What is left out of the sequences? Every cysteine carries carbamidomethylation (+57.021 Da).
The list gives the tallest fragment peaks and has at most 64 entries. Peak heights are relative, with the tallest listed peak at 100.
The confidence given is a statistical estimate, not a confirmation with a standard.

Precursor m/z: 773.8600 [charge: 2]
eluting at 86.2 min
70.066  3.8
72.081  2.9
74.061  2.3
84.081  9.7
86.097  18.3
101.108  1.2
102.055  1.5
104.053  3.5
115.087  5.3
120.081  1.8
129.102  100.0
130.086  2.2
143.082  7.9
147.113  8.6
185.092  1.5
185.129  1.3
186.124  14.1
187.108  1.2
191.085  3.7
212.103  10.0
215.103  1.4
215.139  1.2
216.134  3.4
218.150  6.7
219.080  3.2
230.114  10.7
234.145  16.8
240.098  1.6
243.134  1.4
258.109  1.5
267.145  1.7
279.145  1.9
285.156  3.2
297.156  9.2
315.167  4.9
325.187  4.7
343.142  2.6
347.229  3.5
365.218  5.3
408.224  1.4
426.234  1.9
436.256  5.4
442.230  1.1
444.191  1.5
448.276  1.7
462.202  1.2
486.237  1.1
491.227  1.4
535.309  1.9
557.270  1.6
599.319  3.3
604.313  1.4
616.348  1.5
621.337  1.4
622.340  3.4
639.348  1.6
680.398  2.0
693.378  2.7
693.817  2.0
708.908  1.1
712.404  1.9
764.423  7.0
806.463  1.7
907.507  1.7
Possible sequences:
* AASMTDEELYAFAK	secure, 99%
Modifications: none
Molecular formula: C68H103N15O24S
Error: +2.2 ppm
Backbone bonds with an ion: 9 of 13
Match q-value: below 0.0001
Observed mass: 1545.705 Da
Fragment assignments:
y1-H2O	129.102
L/I immonium	86.097
b3	230.114
b3-H2O	212.103
K-NH3 immonium	84.081
y1	147.113
b2	143.082
y2	218.150
y4	436.256
y3	365.218
a2	115.087
M immonium	104.053
y5	599.319
b4-H2O	343.142
T immonium	74.061
y1-NH3	130.086
y12-H2O(2+)	693.817
y6	712.404
F immonium	120.081
E immonium	102.055
b5-H2O	444.191
K immonium	101.108
b5	462.202

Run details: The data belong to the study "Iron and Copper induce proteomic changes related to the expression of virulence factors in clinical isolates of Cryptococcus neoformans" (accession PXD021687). Source organism: Cryptococcus neoformans VNI. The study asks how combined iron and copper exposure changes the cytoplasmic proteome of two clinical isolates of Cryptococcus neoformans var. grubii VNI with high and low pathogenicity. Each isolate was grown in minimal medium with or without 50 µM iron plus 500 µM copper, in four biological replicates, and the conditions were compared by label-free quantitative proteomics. Cells were broken by bead beating in lysis buffer and the cytoplasmic extract was cleaned on a concentrator gel. Proteins were reduced, alkylated and digested in-gel with trypsin. Label-free nanoLC-MS/MS was run on an EASY-nLC1000 with a Q Exactive HF. Experimental condition: strain: clinical isolate 2807 (VNI); material: cytoplasmic protein extract of yeast cells; medium: minimal medium. The digestion used trypsin. The instrument used was Q Exactive HF.